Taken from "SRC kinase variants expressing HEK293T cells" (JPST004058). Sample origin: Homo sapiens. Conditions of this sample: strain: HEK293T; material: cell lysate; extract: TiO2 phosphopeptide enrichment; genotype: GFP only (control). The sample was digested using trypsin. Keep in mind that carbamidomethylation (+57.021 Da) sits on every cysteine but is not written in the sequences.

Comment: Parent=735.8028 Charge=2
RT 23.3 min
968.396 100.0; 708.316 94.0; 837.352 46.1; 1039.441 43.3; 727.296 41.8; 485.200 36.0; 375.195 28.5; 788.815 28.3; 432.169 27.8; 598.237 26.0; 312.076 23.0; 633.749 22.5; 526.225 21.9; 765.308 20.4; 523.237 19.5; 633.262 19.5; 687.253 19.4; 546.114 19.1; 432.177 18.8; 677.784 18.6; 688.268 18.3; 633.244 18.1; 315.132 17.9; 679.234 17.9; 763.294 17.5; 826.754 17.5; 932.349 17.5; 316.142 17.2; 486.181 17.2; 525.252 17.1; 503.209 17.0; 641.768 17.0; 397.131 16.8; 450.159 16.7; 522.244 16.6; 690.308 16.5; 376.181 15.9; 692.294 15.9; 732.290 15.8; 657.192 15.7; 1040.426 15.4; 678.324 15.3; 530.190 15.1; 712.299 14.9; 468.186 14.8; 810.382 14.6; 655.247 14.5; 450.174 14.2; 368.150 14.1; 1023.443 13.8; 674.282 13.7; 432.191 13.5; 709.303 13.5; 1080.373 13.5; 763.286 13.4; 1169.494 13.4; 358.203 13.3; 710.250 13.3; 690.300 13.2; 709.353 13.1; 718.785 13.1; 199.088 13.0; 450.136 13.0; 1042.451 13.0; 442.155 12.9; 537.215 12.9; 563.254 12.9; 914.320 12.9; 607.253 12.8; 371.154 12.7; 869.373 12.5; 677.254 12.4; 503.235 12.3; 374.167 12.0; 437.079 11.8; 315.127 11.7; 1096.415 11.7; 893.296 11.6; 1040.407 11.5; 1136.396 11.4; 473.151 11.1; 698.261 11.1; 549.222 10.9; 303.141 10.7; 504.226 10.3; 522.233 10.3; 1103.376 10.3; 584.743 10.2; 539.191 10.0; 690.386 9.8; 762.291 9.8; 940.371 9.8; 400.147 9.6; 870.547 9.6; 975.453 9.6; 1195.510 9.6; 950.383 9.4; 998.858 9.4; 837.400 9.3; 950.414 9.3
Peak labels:
968.40: y7
708.32: y5
837.35: y6
1039.44: y8
727.30: p-17^2
485.20: b5-18
375.20: y3
432.17: b4
633.75: y10-17^2+i
633.24: y10-17^2
315.13: internal NEA
763.29: b7
932.35: b8-17
486.18: b5-17
503.21: b5
641.77: y10^2
692.29: y11^2
1096.42: b9
504.23: y4-18
522.23: y4
584.74: y9^2
950.38: y7-18
Assignment: STNEAMEWM(ox)NNK, probability 99%
Elemental formula: C59H91N17O23S2
Mass error: -0.3 ppm
Cleavages seen: 9 of 11
Order not shown by the fragments: N10-K12